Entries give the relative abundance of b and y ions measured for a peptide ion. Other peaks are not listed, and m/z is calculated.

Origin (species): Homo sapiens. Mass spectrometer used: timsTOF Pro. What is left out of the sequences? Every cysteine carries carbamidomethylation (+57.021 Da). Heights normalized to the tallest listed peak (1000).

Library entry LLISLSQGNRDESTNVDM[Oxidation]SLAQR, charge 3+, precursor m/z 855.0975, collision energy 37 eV
575.780	1000 [y10^2+]
374.215	929 [y3]
904.913	844 [y16^2+]
525.256	815 [y9^2+]
627.408	815 [b6]
418.700	801 [y7^2+]
303.178	794 [y2]
814.916	794 [b15^2+]
1069.001	794 [y19^2+]
968.943	787 [y17^2+]
1169.059	766 [y21^2+]
574.331	730 [y5]
836.393	730 [y7]
812.488	716 [b8]
227.175	660 [b2]
864.450	638 [b16^2+]
340.259	624 [b3]
935.461	553 [y8]
1326.701	525 [b12]
721.366	518 [y6]
1012.458	489 [y18^2+]
619.296	482 [y11^2+]
487.299	411 [y4]
540.376	404 [b5]
1049.504	404 [y9]
1150.552	340 [y10]
1112.517	319 [y20^2+]
427.292	255 [b4]
1237.584	184 [y11]
1366.627	184 [y12]
663.854	64 [b12^2+]

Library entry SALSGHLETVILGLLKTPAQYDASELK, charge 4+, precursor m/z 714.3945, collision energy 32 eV
732.391	1000 [y13^2+]
817.443	996 [y15^2+]
498.261	949 [b10^2+]
873.985	721 [y16^2+]
260.197	674 [y2]
611.801	614 [y11^2+]
611.346	597 [b12^2+]
788.933	566 [y14^2+]
675.849	549 [y12^2+]
825.399	541 [y7]
561.277	528 [y10^2+]
867.512	528 [b17^2+]
448.727	515 [b9^2+]
476.271	506 [y4]
896.447	498 [b9]
547.309	489 [y5]
639.856	459 [b13^2+]
554.803	451 [b11^2+]
1222.595	438 [y11]
359.193	352 [b4]
1121.547	335 [y10]
930.527	326 [y17^2+]
389.239	322 [y3]
995.516	313 [b10]
953.457	288 [y8]
666.357	266 [b7]
1108.600	266 [b11]
1278.705	258 [b13]
1015.586	240 [b20^2+]
795.400	227 [b8]
1024.495	202 [y9]
1350.690	146 [y12]
696.398	99 [b14^2+]
662.336	43 [y6]

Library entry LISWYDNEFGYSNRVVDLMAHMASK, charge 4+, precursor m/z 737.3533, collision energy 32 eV
227.175	1000 [b2]
889.937	643 [y16^2+]
314.207	576 [b3]
436.222	520 [y4]
861.427	488 [y15^2+]
500.287	424 [b4]
573.281	392 [y5]
1027.993	392 [y18^2+]
775.359	389 [y7]
1085.014	375 [y19^2+]
388.183	329 [y7^2+]
1086.523	325 [b18^2+]
1225.552	318 [b10]
1142.528	293 [y20^2+]
778.377	286 [b6]
1003.470	286 [y9]
663.350	283 [b5]
305.182	272 [y3]
873.400	265 [b14^2+]
1021.463	254 [b8]
888.443	233 [y8]
1224.060	226 [y21^2+]
892.420	201 [b7]
644.318	194 [y6]
963.472	191 [y17^2+]
779.895	187 [y14^2+]
1029.981	74 [b17^2+]

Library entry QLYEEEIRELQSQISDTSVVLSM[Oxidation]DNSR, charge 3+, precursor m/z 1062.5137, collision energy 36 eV
725.288	1000 [y6]
877.915	703 [y16^2+]
716.359	616 [b11^2+]
405.213	572 [b3]
638.256	572 [y5]
1141.058	547 [y20^2+]
518.758	536 [y9^2+]
838.372	522 [y7]
880.447	522 [b14^2+]
937.441	511 [y8]
1032.000	493 [b17^2+]
262.151	486 [y2]
1174.584	467 [b20^2+]
770.370	424 [y14^2+]
923.963	413 [b15^2+]
491.221	402 [y4]
759.875	402 [b12^2+]
242.150	377 [b2]
1231.126	362 [b21^2+]
792.341	359 [b6]
1125.050	341 [b19^2+]
1339.616	326 [y12]
823.905	297 [b13^2+]
376.194	286 [y3]
1426.648	275 [y13]
1123.541	268 [y10]
941.944	261 [y17^2+]
981.476	254 [b16^2+]
1075.516	254 [b18^2+]
1063.008	228 [y19^2+]
713.828	225 [y13^2+]
1303.653	225 [b10]
1431.711	225 [b11]
1274.642	214 [b22^2+]
1036.509	207 [y9]
1472.696	192 [y25^2+]
534.256	174 [b4]
1518.743	127 [b12]
663.298	109 [b5]
1224.589	72 [y11]

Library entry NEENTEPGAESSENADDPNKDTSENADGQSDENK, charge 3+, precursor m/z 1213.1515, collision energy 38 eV
1374.529	1000 [b13]
777.337	882 [y7]
1075.441	741 [y20^2+]
717.269	706 [b6]
1071.422	694 [b10]
942.380	565 [b9]
1348.537	541 [y25^2+]
924.896	482 [y17^2+]
720.316	141 [y6]

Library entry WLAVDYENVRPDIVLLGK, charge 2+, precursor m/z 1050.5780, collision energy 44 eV
748.366	1000 [b6]
300.171	798 [b2]
1223.747	779 [y11]
371.208	750 [b3]
585.303	596 [b5]
1109.704	404 [y10]
642.455	192 [y6]

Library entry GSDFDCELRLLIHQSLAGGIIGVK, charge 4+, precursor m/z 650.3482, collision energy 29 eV
714.451	1000 [y8]
1092.049	694 [b20^2+]
590.346	625 [y12^2+]
643.414	575 [y7]
778.880	502 [b13^2+]
522.183	393 [b5]
827.535	388 [y9]
303.203	375 [y3]
407.156	370 [b4]
416.287	242 [y4]
1042.625	219 [y11]
914.567	155 [y10]
1179.684	146 [y12]

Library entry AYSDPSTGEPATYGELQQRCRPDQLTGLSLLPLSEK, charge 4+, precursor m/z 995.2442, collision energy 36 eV
437.167	1000 [b4]
235.108	938 [b2]
534.219	875 [b5]
276.155	831 [y2]
908.363	831 [b9]
322.140	794 [b3]
722.299	393 [b7]
779.321	303 [b8]
886.524	259 [y8]
621.251	250 [b6]

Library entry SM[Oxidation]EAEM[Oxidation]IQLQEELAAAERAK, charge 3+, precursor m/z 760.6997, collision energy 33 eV
364.117	1000 [b3]
923.472	944 [y16^2+]
1023.512	944 [y18^2+]
564.197	916 [b5]
235.075	909 [b2]
435.154	888 [b4]
958.991	840 [y17^2+]
858.951	832 [y15^2+]
824.316	776 [b7]
711.232	720 [b6]
645.368	671 [y6]
544.291	581 [y10^2+]
728.891	581 [y13^2+]
829.489	497 [y8]
952.375	497 [b8]
503.294	469 [y4]
716.405	448 [y7]
1065.459	392 [b9]
958.532	322 [y9]
374.251	273 [y3]
785.433	259 [y14^2+]
1087.574	238 [y10]